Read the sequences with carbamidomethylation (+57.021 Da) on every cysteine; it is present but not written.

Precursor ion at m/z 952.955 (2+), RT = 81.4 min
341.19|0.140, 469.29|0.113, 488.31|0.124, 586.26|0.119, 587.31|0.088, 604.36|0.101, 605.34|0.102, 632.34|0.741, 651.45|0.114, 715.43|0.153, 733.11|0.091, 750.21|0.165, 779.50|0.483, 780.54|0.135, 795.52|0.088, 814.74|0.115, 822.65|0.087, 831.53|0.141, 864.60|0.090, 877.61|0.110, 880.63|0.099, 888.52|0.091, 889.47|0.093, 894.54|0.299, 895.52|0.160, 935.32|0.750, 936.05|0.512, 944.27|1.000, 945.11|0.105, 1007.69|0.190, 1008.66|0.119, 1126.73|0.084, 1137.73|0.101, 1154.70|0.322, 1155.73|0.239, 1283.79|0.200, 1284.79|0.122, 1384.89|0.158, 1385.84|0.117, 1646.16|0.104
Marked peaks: 944.27 precursor-H2O++; 779.50 y(6)+; 1154.70 y(9)+; 894.54 y(7)+; 1155.73 y(9)+ iso1; 1283.79 y(10)+; 1007.69 y(8)+; 750.21 y(12)++; 895.52 y(7)+ iso1; 1384.89 y(11)+; 831.53 y(13)++; 780.54 y(6)+ iso1; 488.31 y(4)+; 1284.79 y(10)+ iso1; 1008.66 y(8)+ iso1; 1385.84 y(11)+ iso1; 651.45 y(5)+; 877.61 y(7)-NH3+; 605.34 b(5)-NH3+; 1137.73 y(9)-NH3+; 604.36 b(5)-H2O+; 888.52 y(14)++; 822.65 y(13)-H2O++
What it could be:
- ENYNTEFLDKYNLNK [99%]
Calculated mass: 1903.8952 Da
Backbone bonds with an ion: 11 of 14
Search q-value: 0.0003
Taxon: Bacillus subtilis
Order not shown by the fragments: N12-K15

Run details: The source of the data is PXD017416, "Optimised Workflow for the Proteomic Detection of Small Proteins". The sample under study is from Bacillus subtilis subsp. subtilis str. 168. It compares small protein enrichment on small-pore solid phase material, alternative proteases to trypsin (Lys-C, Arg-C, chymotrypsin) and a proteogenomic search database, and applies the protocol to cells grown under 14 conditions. Experimental condition: strain: 168 trp+; material: cells; extract: trypsin digest; method: LTQ Orbitrap Elite, CID. Digestion protease: trypsin. The fragmentation method was CID. Expect fragment mass errors of up to 0.5 m/z.